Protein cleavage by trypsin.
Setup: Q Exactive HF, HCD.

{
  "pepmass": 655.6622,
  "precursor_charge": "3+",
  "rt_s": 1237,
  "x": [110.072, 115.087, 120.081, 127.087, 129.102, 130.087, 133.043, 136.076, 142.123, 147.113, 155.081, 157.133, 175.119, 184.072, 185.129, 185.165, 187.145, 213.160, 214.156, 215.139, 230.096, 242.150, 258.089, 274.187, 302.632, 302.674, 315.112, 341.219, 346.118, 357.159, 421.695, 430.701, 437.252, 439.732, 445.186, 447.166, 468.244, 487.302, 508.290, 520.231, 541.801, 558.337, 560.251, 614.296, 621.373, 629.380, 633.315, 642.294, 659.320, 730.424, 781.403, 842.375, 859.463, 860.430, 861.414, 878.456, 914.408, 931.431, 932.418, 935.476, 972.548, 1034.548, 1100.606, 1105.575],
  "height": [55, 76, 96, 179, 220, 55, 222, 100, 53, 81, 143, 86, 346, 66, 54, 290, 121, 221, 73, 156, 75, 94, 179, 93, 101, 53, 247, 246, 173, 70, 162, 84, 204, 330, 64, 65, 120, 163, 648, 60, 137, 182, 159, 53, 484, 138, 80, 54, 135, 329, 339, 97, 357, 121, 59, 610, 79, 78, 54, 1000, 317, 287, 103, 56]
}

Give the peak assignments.
127.087 → int. GP-CO
133.043 → C(cam) immonium
136.076 → Y immonium
155.081 → int. GP
157.133 → int. IA-CO
175.119 → y1
185.129 → int. IA
187.145 → a2
215.139 → b2
230.096 → int. PC(cam)-CO
258.089 → int. PC(cam)
274.187 → y2
302.674 → y5-NH3++
315.112 → int. GPC(cam)
346.118 → int. C(cam)GQ
357.159 → b3-H2O
437.252 → y3
439.732 → y7++
445.186 → int. C(cam)GQV
447.166 → int. TC(cam)GQ
468.244 → y8++
508.290 → y4
560.251 → b5
621.373 → y5
642.294 → b6-NH3
659.320 → b6
781.403 → y6
878.456 → y7
914.408 → b9-NH3
931.431 → b9
935.476 → y8
1034.548 → y9
1105.575 → y10

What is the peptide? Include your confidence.
1. LTC(cam)GQVNSAVGPC(cam)IAYVR	99%

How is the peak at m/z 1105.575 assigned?
That's y10 at m/z 1105.575, in other words the last 10 residues (AVGPCIAYVR), charge 1+.